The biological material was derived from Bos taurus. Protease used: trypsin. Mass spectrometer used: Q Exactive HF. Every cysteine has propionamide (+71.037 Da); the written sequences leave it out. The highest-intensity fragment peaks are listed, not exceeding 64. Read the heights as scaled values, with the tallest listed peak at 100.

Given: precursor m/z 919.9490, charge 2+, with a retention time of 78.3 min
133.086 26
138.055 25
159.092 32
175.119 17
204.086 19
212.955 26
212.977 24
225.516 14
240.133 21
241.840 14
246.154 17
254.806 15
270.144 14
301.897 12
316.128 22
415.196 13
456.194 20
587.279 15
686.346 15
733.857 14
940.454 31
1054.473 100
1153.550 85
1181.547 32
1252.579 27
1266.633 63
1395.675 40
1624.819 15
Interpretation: VSAWELVNSEYVSEAR (0.90)
Elemental formula: C81H123N21O28; Theoretical neutral mass: 1837.8846 Da; Explained intensity: 58%; Protein match: Epiplakin 1 (EPPK1, A0A3Q1LMV9); Location: 831-846; Organism: Bos taurus; Stretches of unproven order: V1-W4, S9-E14
Peak annotations: immonium W (159.092) | y1 (175.119) | b3-H2O (240.133) | y2 (246.154) | int WE (316.128) | b6 (686.346) | y8 (940.454) | y9 (1054.473) | y10 (1153.550) | y11 (1266.633) | y12 (1395.675)